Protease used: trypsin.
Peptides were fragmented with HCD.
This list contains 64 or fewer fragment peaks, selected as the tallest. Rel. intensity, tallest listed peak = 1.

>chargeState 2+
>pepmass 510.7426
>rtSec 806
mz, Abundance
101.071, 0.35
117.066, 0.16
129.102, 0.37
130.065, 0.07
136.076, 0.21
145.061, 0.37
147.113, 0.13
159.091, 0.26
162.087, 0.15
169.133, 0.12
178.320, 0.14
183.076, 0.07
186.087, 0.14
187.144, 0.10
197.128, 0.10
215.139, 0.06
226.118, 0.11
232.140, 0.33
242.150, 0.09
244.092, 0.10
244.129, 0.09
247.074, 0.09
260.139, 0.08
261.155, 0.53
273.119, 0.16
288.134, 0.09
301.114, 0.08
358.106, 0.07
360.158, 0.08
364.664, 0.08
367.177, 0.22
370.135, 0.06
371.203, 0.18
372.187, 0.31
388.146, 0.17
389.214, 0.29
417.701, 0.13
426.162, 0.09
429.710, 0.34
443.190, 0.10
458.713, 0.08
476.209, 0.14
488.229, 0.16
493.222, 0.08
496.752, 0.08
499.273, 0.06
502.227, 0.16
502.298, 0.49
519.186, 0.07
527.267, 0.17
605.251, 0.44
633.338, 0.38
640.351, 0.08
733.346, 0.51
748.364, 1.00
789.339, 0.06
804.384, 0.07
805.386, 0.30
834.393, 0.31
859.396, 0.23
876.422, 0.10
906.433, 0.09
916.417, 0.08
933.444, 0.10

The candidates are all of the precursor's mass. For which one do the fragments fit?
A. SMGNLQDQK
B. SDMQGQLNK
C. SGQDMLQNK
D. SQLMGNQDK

The peptide is SGQDMLQNK (C). Tally of matched b and y ions: 2 for A, 5 for B, 12 for C and 3 for D.

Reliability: confident, 99%
Assignments: immonium Q 101.071; a2 117.066; y1-H2O 129.102; b2 145.061; y1 147.113; int. GQ 186.087; int. LQ 242.150; int. QD 244.092; y2-NH3 244.129; int. DM 247.074; y2 261.155; b3 273.119; int. GQD 301.114; int. DML 360.158; b4-H2O 370.135; y3-H2O 371.203; y3-NH3 372.187; b4 388.146; y3 389.214; y7-H2O++ 429.710; y8-NH3++ 458.713; parent-NH3++ 502.227; y4 502.298; b5 519.186; y5 633.338; y6 748.364; y7-NH3 859.396; y7 876.422; y8-NH3 916.417; y8 933.444